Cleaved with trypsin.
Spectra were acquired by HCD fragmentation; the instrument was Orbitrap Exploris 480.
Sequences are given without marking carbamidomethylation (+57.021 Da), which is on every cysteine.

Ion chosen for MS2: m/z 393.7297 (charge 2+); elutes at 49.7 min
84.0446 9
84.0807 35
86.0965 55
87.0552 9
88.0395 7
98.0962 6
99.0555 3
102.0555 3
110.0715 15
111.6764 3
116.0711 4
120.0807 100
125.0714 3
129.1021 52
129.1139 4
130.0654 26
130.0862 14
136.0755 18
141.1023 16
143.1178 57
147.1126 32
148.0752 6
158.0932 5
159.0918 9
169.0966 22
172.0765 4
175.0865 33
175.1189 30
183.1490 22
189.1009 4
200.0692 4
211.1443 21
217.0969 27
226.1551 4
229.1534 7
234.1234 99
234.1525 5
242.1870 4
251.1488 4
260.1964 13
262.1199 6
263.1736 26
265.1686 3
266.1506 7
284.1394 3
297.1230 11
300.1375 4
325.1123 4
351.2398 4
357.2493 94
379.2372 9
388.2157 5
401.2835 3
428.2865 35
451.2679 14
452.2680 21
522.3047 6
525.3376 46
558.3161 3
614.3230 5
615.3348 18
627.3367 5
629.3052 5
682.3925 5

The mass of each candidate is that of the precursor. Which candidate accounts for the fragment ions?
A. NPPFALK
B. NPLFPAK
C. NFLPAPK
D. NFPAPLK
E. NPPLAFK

D, i.e. NFPAPLK. The matched b and y ions number 2 for A, 1 for B, 4 for C, 7 for D and 1 for E.

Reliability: 98%
Peak annotations: imm(F) at 120.0807, a2 at 234.1234, y3 at 357.2493, imm(L/I) at 86.0965, y1-18 at 129.1021, y5 at 525.3376, imm(K-17) at 84.0807, y4 at 428.2865, y1 at 147.1126, y5(2+) at 263.1736, internal PA at 169.0966, internal PL-28 at 183.1490, internal PL at 211.1443, internal PA-28 at 141.1023, y1-17 at 130.0862, y2 at 260.1964, a1 at 87.0552, internal PAP at 266.1506, b2 at 262.1199, y2-18 at 242.1870